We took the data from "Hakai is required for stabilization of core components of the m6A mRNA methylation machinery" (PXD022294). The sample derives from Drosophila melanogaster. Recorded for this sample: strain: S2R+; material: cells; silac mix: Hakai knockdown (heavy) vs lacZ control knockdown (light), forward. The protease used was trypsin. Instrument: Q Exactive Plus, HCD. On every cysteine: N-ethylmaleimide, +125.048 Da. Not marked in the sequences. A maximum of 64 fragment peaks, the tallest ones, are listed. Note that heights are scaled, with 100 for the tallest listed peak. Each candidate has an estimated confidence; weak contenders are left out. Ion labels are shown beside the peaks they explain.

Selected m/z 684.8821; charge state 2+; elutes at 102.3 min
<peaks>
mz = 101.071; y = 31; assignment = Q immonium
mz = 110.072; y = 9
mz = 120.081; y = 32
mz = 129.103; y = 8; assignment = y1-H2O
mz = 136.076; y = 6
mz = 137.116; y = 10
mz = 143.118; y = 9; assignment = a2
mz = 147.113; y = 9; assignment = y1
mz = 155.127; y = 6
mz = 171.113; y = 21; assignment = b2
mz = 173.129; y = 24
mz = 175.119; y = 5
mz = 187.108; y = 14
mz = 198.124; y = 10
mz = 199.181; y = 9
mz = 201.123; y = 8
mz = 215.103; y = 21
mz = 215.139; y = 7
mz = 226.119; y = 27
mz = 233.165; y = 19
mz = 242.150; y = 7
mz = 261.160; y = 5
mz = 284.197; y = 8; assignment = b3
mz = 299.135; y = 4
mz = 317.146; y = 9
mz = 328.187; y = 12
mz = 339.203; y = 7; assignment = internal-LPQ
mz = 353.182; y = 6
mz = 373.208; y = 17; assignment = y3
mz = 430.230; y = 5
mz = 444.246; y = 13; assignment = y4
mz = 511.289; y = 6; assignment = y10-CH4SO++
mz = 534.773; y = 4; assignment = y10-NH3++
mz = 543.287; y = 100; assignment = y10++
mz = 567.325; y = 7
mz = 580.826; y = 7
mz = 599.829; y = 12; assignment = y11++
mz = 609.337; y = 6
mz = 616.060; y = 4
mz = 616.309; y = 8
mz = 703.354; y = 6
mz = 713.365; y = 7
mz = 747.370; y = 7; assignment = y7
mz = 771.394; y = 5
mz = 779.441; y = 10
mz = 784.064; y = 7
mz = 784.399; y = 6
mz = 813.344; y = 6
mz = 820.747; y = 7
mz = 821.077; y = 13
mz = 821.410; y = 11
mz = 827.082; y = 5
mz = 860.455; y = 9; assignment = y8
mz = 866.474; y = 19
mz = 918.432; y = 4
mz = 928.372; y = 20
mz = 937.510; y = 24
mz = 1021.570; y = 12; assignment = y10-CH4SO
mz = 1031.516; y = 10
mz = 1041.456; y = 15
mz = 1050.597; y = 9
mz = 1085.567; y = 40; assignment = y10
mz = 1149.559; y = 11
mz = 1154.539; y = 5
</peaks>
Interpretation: GLLPQLM[Oxidation]GVAPEK
Est. probability: 99%
Modifications: oxidation on M7
Elemental formula: C61H105N15O18S
Monoisotopic mass: 1367.7483 Da
Matched intensity: 39%
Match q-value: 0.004
Measured neutral mass: 1367.750 Da